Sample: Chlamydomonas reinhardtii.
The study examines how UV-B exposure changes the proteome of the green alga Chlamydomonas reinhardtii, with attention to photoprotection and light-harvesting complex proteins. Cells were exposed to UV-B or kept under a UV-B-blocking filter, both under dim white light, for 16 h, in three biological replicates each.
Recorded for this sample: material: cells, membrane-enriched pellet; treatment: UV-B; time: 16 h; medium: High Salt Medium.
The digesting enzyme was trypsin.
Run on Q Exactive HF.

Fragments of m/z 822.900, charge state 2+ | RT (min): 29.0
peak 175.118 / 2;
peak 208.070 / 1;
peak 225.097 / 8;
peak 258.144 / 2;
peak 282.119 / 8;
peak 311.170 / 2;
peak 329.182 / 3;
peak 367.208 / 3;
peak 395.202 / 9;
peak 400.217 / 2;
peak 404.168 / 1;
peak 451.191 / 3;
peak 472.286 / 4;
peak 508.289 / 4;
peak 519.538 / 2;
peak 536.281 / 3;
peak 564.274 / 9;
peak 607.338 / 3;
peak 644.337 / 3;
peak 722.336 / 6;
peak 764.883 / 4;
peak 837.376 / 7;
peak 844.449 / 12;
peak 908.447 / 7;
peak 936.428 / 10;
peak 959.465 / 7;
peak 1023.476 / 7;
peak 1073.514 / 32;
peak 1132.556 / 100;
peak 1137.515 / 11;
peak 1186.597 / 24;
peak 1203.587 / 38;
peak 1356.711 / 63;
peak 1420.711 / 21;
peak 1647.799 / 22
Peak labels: {"175.118": "y1", "536.281": "y4", "908.447": "y8", "1023.476": "y9", "1137.515": "y10", "1420.711": "y13", "225.097": "b2", "282.119": "b3", "395.202": "b4", "508.289": "b5", "472.286": "y4-CH4SO", "644.337": "y6-CH4SO", "844.449": "y8-CH4SO", "1073.514": "y10-CH4SO", "1186.597": "y11-CH4SO", "1356.711": "y13-CH4SO", "367.208": "a4"}
Top hit: SHGLINDSIGDM[+15.9949]LTR
ID confidence: very high, 99%
Mods: oxidation on M12; Monoisotopic mass: 1643.7937 Da; Matched intensity: 50%; Bonds covered: 8 of 14; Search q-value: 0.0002; Organism: Chlamydomonas reinhardtii; Neutral mass: 1643.785 Da
Further peaks fit a co-eluting peptide: ALSGIAPVVDASSSQSR (2+, m/z 822.93): b4 329.182, y5 564.274, y7 722.336, y9 936.428, y11 1132.556, y12 1203.587